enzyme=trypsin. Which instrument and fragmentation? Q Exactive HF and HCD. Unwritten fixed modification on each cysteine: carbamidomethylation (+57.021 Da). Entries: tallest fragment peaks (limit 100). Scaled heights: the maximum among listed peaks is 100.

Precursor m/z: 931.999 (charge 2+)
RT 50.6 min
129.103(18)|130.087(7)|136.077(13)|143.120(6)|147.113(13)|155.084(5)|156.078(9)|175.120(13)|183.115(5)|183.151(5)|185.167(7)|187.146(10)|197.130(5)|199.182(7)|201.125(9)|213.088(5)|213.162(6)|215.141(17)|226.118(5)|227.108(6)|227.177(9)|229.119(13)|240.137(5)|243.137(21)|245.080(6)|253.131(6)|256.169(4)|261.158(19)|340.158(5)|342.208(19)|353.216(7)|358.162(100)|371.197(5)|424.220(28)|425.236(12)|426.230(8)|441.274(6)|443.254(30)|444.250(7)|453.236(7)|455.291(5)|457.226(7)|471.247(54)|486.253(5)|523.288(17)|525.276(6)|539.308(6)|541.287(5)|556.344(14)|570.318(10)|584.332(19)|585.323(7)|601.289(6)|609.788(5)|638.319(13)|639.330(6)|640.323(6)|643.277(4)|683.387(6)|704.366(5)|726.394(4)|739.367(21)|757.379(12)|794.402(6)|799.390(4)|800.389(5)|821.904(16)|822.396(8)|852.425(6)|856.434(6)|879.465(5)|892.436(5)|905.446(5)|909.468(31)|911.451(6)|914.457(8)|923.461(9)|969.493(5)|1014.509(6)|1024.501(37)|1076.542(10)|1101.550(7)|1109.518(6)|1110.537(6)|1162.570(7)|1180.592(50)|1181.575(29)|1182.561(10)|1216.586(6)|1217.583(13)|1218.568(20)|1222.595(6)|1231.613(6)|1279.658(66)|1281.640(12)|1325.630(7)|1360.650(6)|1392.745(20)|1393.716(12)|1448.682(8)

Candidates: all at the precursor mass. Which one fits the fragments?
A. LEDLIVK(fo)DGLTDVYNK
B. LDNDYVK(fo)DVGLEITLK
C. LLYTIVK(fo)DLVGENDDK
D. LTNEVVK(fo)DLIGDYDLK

Answer: A (LEDLIVK(fo)DGLTDVYNK). Ion types: b and y; matched: 15 for A, 2 for B, 2 for C and 2 for D.

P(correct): 90%
Ions assigned: {"358.162": "b3+", "1279.658": "y11+", "471.247": "b4+", "1180.592": "y10+", "1024.501": "y9+", "909.468": "y8+", "443.254": "a4+", "424.220": "y3+", "243.137": "b2+", "739.367": "y6+", "1392.745": "y12+", "261.158": "y2+", "584.332": "b5+", "129.103": "y1-H2O+", "215.141": "a2+", "523.288": "y4+", "638.319": "y5+", "136.077": "Imm-Y", "147.113": "y1+", "229.119": "int DL", "227.177": "int LI", "201.125": "int DL-CO", "130.087": "y1-NH3+", "185.167": "int IV-CO", "199.182": "int LI-CO", "453.236": "b4-H2O+", "1162.570": "y10-H2O+", "245.080": "int ED", "441.274": "int DLIV", "213.162": "int IV", "371.197": "int VK(fo)D", "892.436": "y8-NH3+", "256.169": "int VK(fo)"}